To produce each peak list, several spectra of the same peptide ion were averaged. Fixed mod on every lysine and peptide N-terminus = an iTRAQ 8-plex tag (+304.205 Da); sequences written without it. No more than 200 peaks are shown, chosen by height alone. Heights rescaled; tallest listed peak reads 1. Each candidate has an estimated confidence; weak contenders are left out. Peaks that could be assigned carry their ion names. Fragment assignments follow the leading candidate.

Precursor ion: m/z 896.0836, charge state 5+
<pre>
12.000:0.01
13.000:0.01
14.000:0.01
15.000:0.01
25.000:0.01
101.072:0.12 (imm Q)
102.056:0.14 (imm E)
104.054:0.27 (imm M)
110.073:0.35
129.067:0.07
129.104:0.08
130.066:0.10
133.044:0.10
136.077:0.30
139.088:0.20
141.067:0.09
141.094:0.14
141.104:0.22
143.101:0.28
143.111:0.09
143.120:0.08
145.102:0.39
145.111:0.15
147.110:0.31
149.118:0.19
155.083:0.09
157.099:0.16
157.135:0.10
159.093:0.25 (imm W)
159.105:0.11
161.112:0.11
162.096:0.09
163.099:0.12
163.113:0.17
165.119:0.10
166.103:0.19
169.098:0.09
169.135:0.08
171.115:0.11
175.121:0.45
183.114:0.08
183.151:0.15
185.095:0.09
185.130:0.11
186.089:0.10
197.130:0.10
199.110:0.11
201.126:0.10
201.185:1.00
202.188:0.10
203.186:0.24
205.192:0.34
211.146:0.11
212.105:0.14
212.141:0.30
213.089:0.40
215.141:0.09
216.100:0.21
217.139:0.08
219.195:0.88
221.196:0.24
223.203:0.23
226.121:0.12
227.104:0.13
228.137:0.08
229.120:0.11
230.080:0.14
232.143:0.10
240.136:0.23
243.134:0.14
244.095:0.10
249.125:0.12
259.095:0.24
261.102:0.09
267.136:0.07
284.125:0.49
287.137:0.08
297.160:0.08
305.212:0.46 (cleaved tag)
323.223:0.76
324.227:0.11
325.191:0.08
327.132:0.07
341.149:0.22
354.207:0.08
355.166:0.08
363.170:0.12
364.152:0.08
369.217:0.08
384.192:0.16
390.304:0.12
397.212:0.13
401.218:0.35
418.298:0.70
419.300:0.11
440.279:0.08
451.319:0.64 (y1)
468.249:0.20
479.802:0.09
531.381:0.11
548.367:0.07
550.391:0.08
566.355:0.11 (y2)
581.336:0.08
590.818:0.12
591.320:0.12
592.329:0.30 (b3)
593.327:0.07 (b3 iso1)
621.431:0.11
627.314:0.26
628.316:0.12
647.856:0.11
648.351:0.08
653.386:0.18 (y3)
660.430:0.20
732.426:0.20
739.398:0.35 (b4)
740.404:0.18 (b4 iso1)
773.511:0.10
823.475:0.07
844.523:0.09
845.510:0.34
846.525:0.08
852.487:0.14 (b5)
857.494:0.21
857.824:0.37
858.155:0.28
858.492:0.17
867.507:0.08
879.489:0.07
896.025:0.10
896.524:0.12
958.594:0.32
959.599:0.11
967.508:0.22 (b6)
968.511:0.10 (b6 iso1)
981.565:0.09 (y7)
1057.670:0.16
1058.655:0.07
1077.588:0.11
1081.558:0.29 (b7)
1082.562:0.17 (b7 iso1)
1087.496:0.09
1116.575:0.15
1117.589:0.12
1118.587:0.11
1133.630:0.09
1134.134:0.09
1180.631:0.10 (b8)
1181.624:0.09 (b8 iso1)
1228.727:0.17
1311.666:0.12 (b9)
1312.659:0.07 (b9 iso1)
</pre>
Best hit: TADFIN[+0.9840]NVMIPDALAIGQFNKPWSEIGTGLSDK
ID confidence: 85%
Other possibilities: anything else [15%]
Mods: deamidation on N6
Share of listed intensity explained: 17%
Backbone bonds with an ion: 11 of 32
From protein: Hydrogenase-1 large chain (hyaB, P0ACD8)
Taxon: Escherichia coli

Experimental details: The biological material was derived from Escherichia coli. Method used for fragmentation: HCD.